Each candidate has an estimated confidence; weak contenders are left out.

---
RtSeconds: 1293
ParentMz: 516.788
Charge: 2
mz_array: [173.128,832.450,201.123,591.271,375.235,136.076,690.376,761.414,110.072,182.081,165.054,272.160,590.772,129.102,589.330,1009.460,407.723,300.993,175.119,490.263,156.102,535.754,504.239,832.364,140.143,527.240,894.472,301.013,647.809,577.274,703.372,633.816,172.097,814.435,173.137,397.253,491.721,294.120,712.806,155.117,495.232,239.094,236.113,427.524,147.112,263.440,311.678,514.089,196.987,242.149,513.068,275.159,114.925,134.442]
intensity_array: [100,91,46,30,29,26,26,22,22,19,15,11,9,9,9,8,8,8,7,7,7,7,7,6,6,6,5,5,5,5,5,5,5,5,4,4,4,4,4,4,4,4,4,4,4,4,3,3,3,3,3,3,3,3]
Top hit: TVAATVDK[Lactyl]R - 90%
Elemental formula: C43H77N13O16
Intensity explained: 56%
Bond coverage: 7 of 8
Precursor neutral mass: 1031.561 Da
Residues whose order the peaks leave open: T1-V2
What each peak is: 175.119 (y1); 375.235 (y2); 490.263 (y3); 589.330 (y4); 690.376 (y5); 761.414 (y6); 832.450 (y7); 201.123 (b2); 272.160 (b3); 814.435 (y7-H2O); 407.723 (y7-H2O²⁺); 173.128 (a2); 242.149 (int(VAA))

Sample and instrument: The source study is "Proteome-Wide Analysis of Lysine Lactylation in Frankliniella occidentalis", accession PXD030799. This one is from Frankliniella sp. BIOUG14947-G11. Conditions of this sample: material: whole insect; extract: anti-lactyllysine immunoaffinity enrichment. The digestion used trypsin. For these measurements the instrument was Q Exactive HF and fragmentation was done by HCD.